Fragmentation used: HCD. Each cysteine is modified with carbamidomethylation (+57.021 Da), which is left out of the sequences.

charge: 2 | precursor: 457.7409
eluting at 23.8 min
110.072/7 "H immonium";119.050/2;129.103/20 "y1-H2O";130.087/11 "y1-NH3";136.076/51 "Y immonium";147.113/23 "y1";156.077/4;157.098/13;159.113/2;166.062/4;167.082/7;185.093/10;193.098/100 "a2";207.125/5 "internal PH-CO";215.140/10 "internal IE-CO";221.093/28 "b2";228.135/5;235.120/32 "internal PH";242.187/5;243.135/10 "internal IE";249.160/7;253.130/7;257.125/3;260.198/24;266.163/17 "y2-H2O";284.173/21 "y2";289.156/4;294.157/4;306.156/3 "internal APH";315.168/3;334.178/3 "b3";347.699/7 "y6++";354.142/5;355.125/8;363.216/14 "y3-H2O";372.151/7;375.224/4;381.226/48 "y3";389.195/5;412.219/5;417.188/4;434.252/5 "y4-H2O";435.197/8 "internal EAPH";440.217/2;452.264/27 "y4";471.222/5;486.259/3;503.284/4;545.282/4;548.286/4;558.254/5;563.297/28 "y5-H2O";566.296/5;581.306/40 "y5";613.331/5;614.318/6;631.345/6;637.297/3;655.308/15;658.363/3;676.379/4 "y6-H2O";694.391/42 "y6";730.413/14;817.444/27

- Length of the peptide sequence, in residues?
  8 amino acid residues.

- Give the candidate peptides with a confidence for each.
  GYIEAPHK
Assignment confidence: 99%
Next best: none close